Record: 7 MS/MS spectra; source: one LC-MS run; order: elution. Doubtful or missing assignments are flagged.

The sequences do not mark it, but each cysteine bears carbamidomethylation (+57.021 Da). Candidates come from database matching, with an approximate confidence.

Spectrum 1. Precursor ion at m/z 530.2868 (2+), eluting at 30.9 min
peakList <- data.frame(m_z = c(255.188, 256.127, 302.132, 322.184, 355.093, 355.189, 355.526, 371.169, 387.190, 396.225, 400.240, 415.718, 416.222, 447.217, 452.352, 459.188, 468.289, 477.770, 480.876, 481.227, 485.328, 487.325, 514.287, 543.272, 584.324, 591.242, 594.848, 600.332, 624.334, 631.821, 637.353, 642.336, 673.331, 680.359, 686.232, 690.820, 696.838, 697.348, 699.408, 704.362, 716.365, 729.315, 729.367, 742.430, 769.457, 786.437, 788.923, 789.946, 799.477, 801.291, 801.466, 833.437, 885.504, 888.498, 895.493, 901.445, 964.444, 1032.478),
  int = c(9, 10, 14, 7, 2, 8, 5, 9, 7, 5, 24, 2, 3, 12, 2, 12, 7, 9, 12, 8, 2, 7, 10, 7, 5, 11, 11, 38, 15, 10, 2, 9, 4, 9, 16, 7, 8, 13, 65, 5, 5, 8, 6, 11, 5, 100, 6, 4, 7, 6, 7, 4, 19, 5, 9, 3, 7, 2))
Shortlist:
  SSVSVDIQPK 90%
Precursor error: -1.6 ppm
Protein: Predicted acyltransferase 3 (Fjoh_3387, A5FEG8)
Annotated peaks: 600.332 [y_5] | 699.408 [y_6] | 786.437 [y_7] | 885.504 [y_8] | 468.289 [y_4-NH3] | 477.770 [y_9-H2O++] | 256.127 [b_3-H2O] | 302.132 [int(SVD)]

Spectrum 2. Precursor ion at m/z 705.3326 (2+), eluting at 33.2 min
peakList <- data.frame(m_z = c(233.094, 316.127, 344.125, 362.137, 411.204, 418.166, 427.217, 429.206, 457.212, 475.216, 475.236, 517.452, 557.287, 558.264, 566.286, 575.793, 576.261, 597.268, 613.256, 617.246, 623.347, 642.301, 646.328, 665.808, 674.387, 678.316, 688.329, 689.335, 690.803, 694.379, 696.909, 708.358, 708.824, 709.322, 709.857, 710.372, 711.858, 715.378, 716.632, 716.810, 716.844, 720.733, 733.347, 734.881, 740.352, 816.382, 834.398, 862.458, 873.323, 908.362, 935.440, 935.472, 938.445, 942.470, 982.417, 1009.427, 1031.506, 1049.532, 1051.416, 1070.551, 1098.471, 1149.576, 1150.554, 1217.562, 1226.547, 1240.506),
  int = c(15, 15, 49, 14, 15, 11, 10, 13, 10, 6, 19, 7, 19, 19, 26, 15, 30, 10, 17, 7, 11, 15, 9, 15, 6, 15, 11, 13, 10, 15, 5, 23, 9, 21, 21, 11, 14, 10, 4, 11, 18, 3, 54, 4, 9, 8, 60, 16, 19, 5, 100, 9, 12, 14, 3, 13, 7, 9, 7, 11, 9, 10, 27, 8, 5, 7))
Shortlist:
  EMTLTTSDEQVR 99%
Precursor error: +0.2 ppm
Protein: Cytochrome c oxidase subunit 3 (SAMN05444388_101255, A0A1M5G4Y6)
Annotated peaks: 646.328 [y_5] | 733.347 [y_6] | 834.398 [y_7] | 935.440 [y_8] | 1149.576 [y_10] | 362.137 [b_3] | 475.216 [b_4] | 576.261 [b_5] | 816.382 [y_7-H2O] | 1031.506 [y_9-NH3] | 566.286 [y_10-H2O++] | 344.125 [b_3-H2O] | 457.212 [b_4-H2O] | 558.264 [b_5-H2O] | 233.094 [a_2]

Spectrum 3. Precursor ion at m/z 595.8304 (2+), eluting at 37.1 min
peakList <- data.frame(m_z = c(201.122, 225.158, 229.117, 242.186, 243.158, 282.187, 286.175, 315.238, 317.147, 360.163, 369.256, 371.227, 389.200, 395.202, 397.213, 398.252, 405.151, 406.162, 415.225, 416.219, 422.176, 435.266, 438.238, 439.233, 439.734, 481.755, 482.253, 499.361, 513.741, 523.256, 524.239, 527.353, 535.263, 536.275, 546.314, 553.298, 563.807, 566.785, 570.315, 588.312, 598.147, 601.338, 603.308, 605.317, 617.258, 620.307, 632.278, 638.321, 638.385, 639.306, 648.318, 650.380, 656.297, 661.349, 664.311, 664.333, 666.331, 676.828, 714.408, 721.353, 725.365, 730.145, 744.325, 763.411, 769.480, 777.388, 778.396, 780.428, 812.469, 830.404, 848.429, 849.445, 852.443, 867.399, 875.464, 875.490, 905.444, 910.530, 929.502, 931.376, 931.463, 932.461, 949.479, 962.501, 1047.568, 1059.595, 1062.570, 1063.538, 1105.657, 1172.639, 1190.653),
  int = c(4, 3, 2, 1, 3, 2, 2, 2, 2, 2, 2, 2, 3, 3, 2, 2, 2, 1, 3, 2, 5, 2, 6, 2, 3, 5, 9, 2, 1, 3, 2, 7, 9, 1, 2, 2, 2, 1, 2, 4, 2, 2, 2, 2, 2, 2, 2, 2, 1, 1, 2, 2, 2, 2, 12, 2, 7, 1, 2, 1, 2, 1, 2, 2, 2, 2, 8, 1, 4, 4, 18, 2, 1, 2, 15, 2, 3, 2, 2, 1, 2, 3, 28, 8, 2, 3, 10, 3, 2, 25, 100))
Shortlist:
  KLTALELSCR 99%
Precursor error: -2.2 ppm
Protein: Phosphate-selective porin O and P (SAMN05444388_10386, A0A1M5KI88)
Annotated peaks: 422.176 [y_3] | 535.263 [y_4] | 664.311 [y_5] | 777.388 [y_6] | 389.200 [y_6++] | 848.429 [y_7] | 949.479 [y_8] | 1062.570 [y_9] | 242.186 [b_2] | 527.353 [b_5] | 769.480 [b_7] | 405.151 [y_3-NH3] | 830.404 [y_7-H2O] | 931.463 [y_8-H2O] | 932.461 [y_8-NH3] | 225.158 [b_2-NH3] | 638.385 [b_6-H2O] | 315.238 [a_3] | 499.361 [a_5] | 1190.653 [prec] | 286.175 [int(LTA)]

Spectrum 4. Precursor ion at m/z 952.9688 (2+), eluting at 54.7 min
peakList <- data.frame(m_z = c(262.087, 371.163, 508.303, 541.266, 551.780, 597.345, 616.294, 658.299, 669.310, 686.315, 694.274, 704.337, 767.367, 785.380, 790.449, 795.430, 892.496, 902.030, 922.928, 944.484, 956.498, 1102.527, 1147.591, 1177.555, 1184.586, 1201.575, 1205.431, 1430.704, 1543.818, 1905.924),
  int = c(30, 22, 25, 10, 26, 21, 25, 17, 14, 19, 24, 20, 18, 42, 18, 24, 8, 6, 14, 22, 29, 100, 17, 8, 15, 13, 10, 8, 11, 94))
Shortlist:
  EMTIGTAVPSQEELNSAK 60%
Annotated peaks: 551.780 [y_10++] | 1543.818 [y_15] | 704.337 [b_7] | 1184.586 [y_11-NH3] | 686.315 [b_7-H2O]

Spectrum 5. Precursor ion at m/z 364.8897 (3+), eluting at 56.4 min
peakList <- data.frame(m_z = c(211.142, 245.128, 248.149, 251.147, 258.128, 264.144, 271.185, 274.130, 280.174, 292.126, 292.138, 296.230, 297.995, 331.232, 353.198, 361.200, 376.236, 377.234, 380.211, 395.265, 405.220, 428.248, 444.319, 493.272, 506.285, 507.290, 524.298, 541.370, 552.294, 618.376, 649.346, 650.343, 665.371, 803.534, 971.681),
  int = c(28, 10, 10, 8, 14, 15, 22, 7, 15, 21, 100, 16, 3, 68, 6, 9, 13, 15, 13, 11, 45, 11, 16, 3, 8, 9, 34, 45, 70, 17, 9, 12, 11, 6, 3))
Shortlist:
  PGHIFPLIAK 85%
Precursor error: -1.7 ppm
Annotated peaks: 331.232 [y_3] | 444.319 [y_4] | 541.370 [y_5] | 271.185 [y_5++] | 292.138 [b_3] | 405.220 [b_4] | 552.294 [b_5] | 649.346 [b_6] | 274.130 [b_3-H2O] | 264.144 [a_3] | 524.298 [a_5] | 211.142 [int(PL)] | 245.128 [int(FP)] | 395.265 [int(PLIA)]

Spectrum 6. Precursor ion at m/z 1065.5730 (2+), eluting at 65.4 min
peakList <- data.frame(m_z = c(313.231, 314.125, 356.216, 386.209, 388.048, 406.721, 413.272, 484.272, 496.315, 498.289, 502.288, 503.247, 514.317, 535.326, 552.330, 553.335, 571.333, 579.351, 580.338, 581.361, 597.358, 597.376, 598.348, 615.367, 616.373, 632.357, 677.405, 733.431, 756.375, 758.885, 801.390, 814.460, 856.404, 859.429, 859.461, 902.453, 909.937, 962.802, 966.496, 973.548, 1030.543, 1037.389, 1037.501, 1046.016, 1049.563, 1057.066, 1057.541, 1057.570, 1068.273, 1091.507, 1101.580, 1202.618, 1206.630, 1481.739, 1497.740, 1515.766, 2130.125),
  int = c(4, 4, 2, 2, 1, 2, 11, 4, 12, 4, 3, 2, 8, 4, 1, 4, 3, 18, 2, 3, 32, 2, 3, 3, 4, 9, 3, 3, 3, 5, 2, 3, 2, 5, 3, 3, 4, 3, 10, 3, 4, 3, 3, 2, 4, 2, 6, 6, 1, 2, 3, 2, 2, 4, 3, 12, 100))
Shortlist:
  VVITTTPDTTAGNQVNMLVR 90%
Precursor error: +7.7 ppm
Annotated peaks: 632.357 [y_5] | 1030.543 [y_9] | 1101.580 [y_10] | 1202.618 [y_11] | 1515.766 [y_14] | 859.429 [y_16++] | 909.937 [y_17++] | 966.496 [y_18++] | 413.272 [b_4] | 514.317 [b_5] | 615.367 [b_6] | 1497.740 [y_14-H2O] | 496.315 [b_5-H2O] | 597.358 [b_6-H2O] | 1481.739 [b_15-NH3] | 1057.066 [prec-NH3++] | 2130.125 [prec] | 1057.570 [prec-NH3++ isotope]

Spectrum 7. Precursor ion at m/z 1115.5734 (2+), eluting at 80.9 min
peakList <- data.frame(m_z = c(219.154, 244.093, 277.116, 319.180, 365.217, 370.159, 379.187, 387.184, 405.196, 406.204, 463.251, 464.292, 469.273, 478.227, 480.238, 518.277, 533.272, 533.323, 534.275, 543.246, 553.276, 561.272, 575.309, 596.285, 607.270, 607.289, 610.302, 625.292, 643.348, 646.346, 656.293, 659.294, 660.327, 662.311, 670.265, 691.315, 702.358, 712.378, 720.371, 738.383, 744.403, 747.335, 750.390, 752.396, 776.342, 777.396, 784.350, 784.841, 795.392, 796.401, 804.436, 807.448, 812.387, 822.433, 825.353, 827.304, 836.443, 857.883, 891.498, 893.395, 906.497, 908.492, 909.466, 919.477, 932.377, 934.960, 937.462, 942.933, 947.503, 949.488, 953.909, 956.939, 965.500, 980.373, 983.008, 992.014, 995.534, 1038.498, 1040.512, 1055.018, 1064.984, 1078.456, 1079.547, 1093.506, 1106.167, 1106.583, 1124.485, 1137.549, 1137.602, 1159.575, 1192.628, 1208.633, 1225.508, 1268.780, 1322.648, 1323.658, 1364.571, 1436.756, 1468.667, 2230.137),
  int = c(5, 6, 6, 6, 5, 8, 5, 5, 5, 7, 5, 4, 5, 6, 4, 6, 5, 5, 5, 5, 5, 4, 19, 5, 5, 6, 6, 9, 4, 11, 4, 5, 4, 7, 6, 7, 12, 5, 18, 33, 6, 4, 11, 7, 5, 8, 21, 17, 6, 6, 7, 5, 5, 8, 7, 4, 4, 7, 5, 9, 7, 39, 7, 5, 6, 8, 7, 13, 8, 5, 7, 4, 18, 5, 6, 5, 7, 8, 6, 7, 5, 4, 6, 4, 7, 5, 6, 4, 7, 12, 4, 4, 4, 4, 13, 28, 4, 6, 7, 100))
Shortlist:
  TFQTFLGIGGAVTDASAEVFAK 99%
Precursor error: +0.2 ppm
Protein: Candidate beta-glycosidase Glycoside hydrolase family 30 (Fjoh_1563, A5FJM1)
Annotated peaks: 365.217 [y_3] | 464.292 [y_4] | 822.433 [y_8] | 937.462 [y_9] | 1038.498 [y_10] | 1208.633 [y_12] | 1322.648 [y_14] | 478.227 [b_4] | 625.292 [b_5] | 738.383 [b_6] | 795.392 [b_7] | 908.492 [b_8] | 965.500 [b_9] | 1192.628 [b_12] | 575.309 [y_5-H2O] | 646.346 [y_6-H2O] | 804.436 [y_8-H2O] | 983.008 [y_20-NH3++] | 607.289 [b_5-H2O] | 720.371 [b_6-H2O] | 777.396 [b_7-H2O] | 947.503 [b_9-H2O] | 1106.583 [prec-H2O++] | 2230.137 [prec] | 387.184 [int(AVTD)]

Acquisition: The sample derives from Flavobacterium johnsoniae. Sample details: medium: CYE medium. The digestion used trypsin. Acquired on timsTOF Pro.